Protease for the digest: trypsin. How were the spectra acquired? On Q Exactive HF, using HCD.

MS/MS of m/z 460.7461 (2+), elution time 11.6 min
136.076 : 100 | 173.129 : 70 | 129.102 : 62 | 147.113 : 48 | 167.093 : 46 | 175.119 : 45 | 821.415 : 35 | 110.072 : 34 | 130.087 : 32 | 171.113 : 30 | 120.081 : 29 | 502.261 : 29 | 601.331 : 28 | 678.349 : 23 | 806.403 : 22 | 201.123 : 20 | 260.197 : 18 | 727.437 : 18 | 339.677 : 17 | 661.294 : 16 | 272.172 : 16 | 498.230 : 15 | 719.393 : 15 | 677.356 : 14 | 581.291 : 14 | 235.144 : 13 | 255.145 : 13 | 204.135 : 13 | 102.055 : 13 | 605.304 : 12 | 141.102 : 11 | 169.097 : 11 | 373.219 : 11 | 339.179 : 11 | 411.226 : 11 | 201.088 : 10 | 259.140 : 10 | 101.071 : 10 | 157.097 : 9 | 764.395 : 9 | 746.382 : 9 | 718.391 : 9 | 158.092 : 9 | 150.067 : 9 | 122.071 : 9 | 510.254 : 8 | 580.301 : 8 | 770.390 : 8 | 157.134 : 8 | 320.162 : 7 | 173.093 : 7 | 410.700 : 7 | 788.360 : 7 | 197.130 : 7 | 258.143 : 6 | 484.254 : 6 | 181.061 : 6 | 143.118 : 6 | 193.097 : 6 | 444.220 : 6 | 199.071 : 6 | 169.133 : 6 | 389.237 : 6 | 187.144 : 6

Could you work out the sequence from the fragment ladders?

The neutral mass of the precursor (m/z 460.7461, 2+) is 919.478 Da.

y ladder (C-terminus first), start = water + proton (19.018):
y1 175.119: +156.101 = R
y2 272.172: +97.053 = P
y3 373.219: +101.047 = T
y4 502.261: +129.042 = E
y5 601.331: +99.070 = V
y6 764.395: +163.064 = Y
y7 821.415: +57.020 = G
The last y ion falls 99.07 short of MH+, which corresponds to V

From the N-terminus, the b series, with one proton (1.007) as its origin:
b? 157.097: +156.090 = maybe R, or G + V; order not shown
b? 320.162: +163.065 = Y

Result: VGYVETPR, 919.476 Da (calculated).

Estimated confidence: 99%
Peak labels: 102.06 -> immonium E, 129.10 -> a2, 136.08 -> immonium Y, 157.10 -> b2, 158.09 -> y1-NH3, 175.12 -> y1, 255.15 -> y2-NH3, 272.17 -> y2, 320.16 -> b3, 373.22 -> y3, 484.25 -> y4-H2O, 502.26 -> y4, 601.33 -> y5, 764.40 -> y6, 821.42 -> y7